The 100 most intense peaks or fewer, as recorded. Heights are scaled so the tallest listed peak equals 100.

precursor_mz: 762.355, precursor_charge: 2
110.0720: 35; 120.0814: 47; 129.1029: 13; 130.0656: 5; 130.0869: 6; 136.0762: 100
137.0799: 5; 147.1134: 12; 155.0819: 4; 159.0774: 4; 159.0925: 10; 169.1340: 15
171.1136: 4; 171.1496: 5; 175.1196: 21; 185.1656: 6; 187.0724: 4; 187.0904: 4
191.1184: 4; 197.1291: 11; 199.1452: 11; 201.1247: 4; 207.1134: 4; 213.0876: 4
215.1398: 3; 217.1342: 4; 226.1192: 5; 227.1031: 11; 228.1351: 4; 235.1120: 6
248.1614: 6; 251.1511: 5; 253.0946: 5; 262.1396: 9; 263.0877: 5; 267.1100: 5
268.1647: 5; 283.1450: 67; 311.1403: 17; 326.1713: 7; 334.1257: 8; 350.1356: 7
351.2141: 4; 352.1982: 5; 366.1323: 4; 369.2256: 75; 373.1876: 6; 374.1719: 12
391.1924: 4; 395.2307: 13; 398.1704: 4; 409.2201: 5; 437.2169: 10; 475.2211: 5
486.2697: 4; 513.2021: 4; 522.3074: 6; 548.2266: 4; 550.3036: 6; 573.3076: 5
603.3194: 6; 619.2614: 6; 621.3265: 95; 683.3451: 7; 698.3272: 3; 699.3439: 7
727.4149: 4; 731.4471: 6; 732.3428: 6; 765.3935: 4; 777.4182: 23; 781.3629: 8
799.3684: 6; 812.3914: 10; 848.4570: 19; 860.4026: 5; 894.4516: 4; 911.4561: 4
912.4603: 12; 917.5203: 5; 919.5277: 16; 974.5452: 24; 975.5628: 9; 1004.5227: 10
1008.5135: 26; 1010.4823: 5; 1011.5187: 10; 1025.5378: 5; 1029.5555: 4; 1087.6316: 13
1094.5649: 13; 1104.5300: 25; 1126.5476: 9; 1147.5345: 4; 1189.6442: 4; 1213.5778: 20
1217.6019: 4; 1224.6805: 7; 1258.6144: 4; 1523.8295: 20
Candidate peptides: {"YFSDYAGVPEFTK": 0.99}
Molecular formula: C73H98N14O22; Intensity explained: 44%; Bond coverage: 9 of 12; Protein match: D,D-dipeptide-binding periplasmic protein DdpA (ddpA1, A0ABY3YYQ5); Position in protein: 452-464; Precursor neutral mass: 1522.695 Da
Fragment matches: y1 at 147.1134, y2 at 248.1614, y3 at 395.2307, y5 at 621.3265, y7 at 777.4182, y8 at 848.4570, y9 at 1011.5187, y10 at 1126.5476, y11 at 1213.5778, b2 at 311.1403, b3 at 398.1704, b4 at 513.2021, y1-H2O at 129.1029, y1-NH3 at 130.0869, y5-H2O at 603.3194, a2 at 283.1450, AGV internal at 228.1351, VPE internal at 326.1713, FSD internal at 350.1356, SDY internal at 366.1323, PEF internal at 374.1719, PEFT internal at 475.2211, imm(F) at 120.0814, imm(Y) at 136.0762, imm(Y) isotope at 137.0799

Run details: The sample comes from Streptomyces rimosus subsp. rimosus. Sample conditions: material: cells. The protease used was trypsin. Acquisition instrument: Q Exactive HF. Where isotope peaks gave a fragment's charge, it was converted to its singly charged m/z.